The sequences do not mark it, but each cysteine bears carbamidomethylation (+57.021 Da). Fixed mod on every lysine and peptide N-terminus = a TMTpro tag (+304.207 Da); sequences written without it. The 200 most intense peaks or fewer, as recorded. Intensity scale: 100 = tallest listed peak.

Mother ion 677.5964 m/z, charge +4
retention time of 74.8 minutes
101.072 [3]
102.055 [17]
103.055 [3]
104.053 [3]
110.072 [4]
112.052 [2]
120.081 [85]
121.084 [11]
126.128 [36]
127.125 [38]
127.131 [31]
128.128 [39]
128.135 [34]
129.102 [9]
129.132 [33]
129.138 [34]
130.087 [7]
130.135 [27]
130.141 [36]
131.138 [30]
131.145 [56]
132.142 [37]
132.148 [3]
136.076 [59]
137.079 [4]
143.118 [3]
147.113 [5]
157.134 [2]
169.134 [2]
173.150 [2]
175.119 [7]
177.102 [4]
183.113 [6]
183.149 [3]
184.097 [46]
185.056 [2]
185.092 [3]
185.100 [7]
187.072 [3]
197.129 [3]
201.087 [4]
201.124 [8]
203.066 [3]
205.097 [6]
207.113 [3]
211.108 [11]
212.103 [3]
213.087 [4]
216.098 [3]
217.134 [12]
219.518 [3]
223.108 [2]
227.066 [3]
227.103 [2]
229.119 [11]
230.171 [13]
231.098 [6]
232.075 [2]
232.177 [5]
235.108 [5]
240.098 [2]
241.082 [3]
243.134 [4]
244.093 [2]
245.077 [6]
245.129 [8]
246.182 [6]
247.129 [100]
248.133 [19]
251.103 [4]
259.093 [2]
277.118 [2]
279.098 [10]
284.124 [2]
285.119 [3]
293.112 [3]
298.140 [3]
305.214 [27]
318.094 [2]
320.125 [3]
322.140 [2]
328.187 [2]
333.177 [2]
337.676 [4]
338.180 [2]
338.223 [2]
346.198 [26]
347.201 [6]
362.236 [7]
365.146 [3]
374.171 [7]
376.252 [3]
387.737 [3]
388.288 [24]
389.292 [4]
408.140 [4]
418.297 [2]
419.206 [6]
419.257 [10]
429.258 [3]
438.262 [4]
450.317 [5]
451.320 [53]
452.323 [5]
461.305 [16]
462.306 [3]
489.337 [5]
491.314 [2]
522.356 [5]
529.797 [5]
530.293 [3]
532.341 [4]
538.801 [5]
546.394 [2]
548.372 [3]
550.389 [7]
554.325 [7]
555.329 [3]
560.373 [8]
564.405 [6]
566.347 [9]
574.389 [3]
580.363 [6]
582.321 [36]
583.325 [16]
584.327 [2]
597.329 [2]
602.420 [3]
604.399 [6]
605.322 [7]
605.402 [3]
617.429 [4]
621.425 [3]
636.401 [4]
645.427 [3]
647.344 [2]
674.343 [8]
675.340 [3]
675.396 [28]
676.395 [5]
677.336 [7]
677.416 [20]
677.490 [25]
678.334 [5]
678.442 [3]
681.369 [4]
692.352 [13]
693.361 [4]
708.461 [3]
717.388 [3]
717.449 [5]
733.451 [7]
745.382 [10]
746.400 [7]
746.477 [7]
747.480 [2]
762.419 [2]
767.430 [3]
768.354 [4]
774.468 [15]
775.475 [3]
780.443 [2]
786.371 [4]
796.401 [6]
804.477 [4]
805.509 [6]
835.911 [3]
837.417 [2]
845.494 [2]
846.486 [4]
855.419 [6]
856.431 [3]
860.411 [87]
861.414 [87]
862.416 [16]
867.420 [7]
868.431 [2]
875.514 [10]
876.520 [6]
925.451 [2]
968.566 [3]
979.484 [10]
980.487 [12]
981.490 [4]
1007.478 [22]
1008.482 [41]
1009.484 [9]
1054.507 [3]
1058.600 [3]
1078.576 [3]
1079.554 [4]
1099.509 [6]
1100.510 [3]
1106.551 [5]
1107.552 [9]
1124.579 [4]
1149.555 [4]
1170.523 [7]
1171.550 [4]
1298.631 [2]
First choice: GVVDVTNSYAVPFEEDDKD
Probability: 0.99
Close rivals: n/a
PTMs: only the fixed ones; Molecular formula: C107[13C]14H185N23[15N]4O42; Precursor mass error: +1.6 ppm; Share of listed intensity explained: 40%; Backbone bonds with an ion: 10 of 18; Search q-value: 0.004; Termini: one end was not made by the enzyme; Order not shown by the fragments: N7-E14, K18-D19
Annotation: {"566.347": "y2", "681.369": "y3", "796.401": "y4", "925.451": "y5", "362.236": "b1", "461.305": "b2", "560.373": "b3", "675.396": "b4", "774.468": "b5", "875.514": "b6", "1008.482": "y15-NH3 2+", "746.477": "a5", "322.140": "int SYA", "365.146": "int NSY", "374.171": "int PFE", "102.055": "immonium E", "120.081": "immonium F", "136.076": "immonium Y", "305.214": "tag ion", "126.128": "reporter", "127.125": "reporter", "127.131": "reporter", "128.128": "reporter", "128.135": "reporter", "129.132": "reporter", "129.138": "reporter", "130.135": "reporter", "130.141": "reporter", "131.138": "reporter", "131.145": "reporter", "132.142": "reporter", "132.148": "reporter", "121.084": "immonium F iso1", "137.079": "immonium Y iso1", "462.306": "b2 iso1", "676.395": "b4 iso1", "747.480": "a5 iso1", "775.475": "b5 iso1", "876.520": "b6 iso1"}

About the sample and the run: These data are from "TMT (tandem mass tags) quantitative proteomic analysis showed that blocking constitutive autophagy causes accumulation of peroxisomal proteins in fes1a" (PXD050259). organism=Arabidopsis thaliana. The study asks how autophagy contributes to acquired thermotolerance in Arabidopsis lacking the HSP70 co-chaperone FES1a. atg7 and atg7 fes1a seedlings were heat-acclimated, exposed to lethal heat stress and allowed to recover for 24 h, with unstressed seedlings as controls, in three biological replicates. Proteomes were compared by TMT quantitative proteomics. Conditions of this sample: material: seedlings; medium: MS solid medium. Protease: trypsin. The instrument was Q Exactive HF, and the fragmentation method was HCD.